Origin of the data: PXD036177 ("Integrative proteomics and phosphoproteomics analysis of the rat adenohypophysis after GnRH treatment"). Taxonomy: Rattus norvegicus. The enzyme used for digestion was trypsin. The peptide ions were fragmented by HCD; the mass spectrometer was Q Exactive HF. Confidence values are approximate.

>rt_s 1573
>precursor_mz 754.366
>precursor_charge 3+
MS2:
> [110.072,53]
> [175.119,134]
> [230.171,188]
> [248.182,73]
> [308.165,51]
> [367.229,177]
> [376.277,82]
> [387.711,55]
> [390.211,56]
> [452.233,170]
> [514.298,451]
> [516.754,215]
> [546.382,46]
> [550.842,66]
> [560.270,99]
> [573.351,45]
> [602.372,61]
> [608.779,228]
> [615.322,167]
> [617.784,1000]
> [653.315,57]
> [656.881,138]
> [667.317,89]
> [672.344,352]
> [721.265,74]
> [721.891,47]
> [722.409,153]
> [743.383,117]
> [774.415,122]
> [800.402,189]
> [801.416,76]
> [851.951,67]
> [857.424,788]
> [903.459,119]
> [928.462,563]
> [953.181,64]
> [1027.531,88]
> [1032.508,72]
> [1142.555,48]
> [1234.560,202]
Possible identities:
1. (tmt)-HFPYEESDVAGGAGPQSQR | confident
Mods: a TMT 6/10/11-plex tag on the N-terminus
Elemental formula: C95[13C]4H146N27[15N]O33
Matched intensity: 86%
Backbone bonds with an ion: 15 of 18
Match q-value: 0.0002
Protein match: SET binding factor 2 (Sbf2, A0A8I6A009)
Precursor neutral mass: 2260.076 Da
Stretches of unproven order: P3-Y4, P15-Q16, S17-Q18
Peak labels: imm H (110.072), y1 (175.119), cleaved tag (230.171), y5++ (308.165), b1 (367.229), b4++ (387.711), y3 (390.211), b5++ (452.233), b2 (514.298), b6++ (516.754), b7++ (560.270), b8-H2O++ (608.779), y5 (615.322), b8++ (617.784), b9++ (667.317), y6 (672.344), internal PYEESD (721.265), y7 (743.383), b4 (774.415), y8 (800.402), y9 (857.424), b5 (903.459), y10 (928.462), y11 (1027.531), b6 (1032.508), y12 (1142.555), b8 (1234.560)